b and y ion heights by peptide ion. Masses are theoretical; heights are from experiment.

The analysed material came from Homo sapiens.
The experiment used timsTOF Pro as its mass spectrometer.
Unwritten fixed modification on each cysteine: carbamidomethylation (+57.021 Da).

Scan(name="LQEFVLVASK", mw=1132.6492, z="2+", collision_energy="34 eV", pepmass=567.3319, mz=[305.182, 517.334, 518.261, 616.403, 763.471, 892.514, 1020.572], height=[100, 72, 94, 61, 50, 44, 90], ann=["y3", "y5", "b4", "y6", "y7", "y8", "y9"])

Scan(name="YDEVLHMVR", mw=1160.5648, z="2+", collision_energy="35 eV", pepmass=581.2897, mz=[405.228, 507.209, 542.287, 655.371, 754.439, 757.352, 883.482, 998.509], height=[40, 68, 100, 68, 37, 47, 76, 55], ann=["y3", "b4", "y4", "y5", "y6", "b6", "y7", "y8"])

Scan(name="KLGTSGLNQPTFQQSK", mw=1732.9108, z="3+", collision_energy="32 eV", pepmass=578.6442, mz=[386.222, 418.219, 490.262, 544.309, 637.330, 657.393, 738.378, 771.436, 835.431, 899.495, 963.489], height=[74, 100, 35, 72, 53, 57, 62, 59, 38, 41, 34], ann=["b8++", "y7++", "y4", "b6", "y5", "b7", "y6", "b8", "y7", "b9", "y8"])

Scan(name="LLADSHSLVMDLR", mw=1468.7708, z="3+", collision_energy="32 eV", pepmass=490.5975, mz=[288.203, 485.761, 529.277, 534.270, 534.281, 586.790, 622.309, 633.339, 678.851, 724.362, 746.423, 833.455, 1057.546], height=[76, 80, 63, 48, 31, 100, 61, 50, 48, 36, 24, 31, 66], ann=["y2", "y8++", "y9++", "y4", "b10++", "y10++", "y11++", "y5", "y12++", "b7", "y6", "y7", "y9"])

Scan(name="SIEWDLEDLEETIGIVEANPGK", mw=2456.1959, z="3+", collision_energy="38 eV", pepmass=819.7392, mz=[301.187, 330.166, 415.230, 486.267, 615.310, 631.272, 714.378, 744.356, 827.462, 873.399, 884.484, 997.568, 1101.510, 1230.552], height=[47, 45, 26, 36, 53, 72, 39, 57, 40, 44, 100, 56, 51, 7], ann=["y3", "b3", "y4", "y5", "y6", "b5", "y7", "b6", "y8", "b7", "y9", "y10", "b9", "b10"])

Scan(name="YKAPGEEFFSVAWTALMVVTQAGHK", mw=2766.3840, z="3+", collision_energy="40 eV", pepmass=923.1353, mz=[292.166, 363.203, 740.405, 839.473, 1083.598, 1255.683], height=[77, 54, 50, 100, 37, 26], ann=["b2", "b3", "y7", "y8", "y10", "y12"])

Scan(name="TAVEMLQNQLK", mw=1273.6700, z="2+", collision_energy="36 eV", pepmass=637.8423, mz=[502.298, 532.244, 630.357, 743.441, 874.482, 1003.524, 1102.593], height=[73, 22, 83, 48, 57, 100, 53], ann=["y4", "b5", "y5", "y6", "y7", "y8", "y9"])

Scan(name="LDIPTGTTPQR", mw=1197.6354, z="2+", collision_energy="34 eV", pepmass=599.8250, mz=[229.118, 501.278, 659.347, 760.395, 857.448, 1085.559], height=[63, 71, 100, 15, 83, 59], ann=["b2", "y4", "y6", "y7", "y8", "y10"])

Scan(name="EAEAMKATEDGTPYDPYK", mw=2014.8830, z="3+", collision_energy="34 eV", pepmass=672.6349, mz=[391.690, 407.229, 522.256, 567.243, 617.766, 685.319, 731.339, 782.372, 832.387, 883.420, 940.441, 1076.456, 1234.526], height=[79, 64, 55, 52, 66, 100, 34, 33, 51, 18, 16, 36, 25], ann=["y6++", "y3", "y4", "b11++", "b12++", "y5", "b7", "y6", "b8", "y7", "y8", "b10", "b12"])

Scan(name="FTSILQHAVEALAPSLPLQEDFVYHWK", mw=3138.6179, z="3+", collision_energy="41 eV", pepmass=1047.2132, mz=[599.317, 633.314, 655.859, 691.377, 731.362, 732.383, 827.441, 839.962, 879.946, 915.465, 972.007, 1072.047, 1197.626, 1204.628, 1225.629, 1251.579, 1310.710, 1381.747], height=[82, 53, 72, 100, 40, 52, 65, 66, 88, 57, 82, 74, 42, 83, 52, 37, 43, 38], ann=["b11++", "y4", "b12++", "b13++", "y11++", "y5", "b7", "b16++", "y14++", "y15++", "y16++", "y18++", "b11", "b22++", "y21++", "y9", "b12", "b13"])

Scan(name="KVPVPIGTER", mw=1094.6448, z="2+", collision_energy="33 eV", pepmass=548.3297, mz=[462.231, 575.315, 672.367, 771.436, 868.489], height=[100, 89, 78, 72, 91], ann=["y4", "y5", "y6", "y7", "y8"])

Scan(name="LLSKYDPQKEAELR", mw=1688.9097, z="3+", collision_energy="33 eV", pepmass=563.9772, mz=[288.203, 485.769, 488.283, 543.283, 617.325, 720.393, 732.378, 745.420, 873.479, 970.532, 1085.559, 1248.622], height=[89, 66, 57, 82, 43, 45, 100, 83, 60, 37, 42, 20], ann=["y2", "y8++", "y4", "y9++", "y5", "b6", "y12++", "y6", "y7", "y8", "y9", "y10"])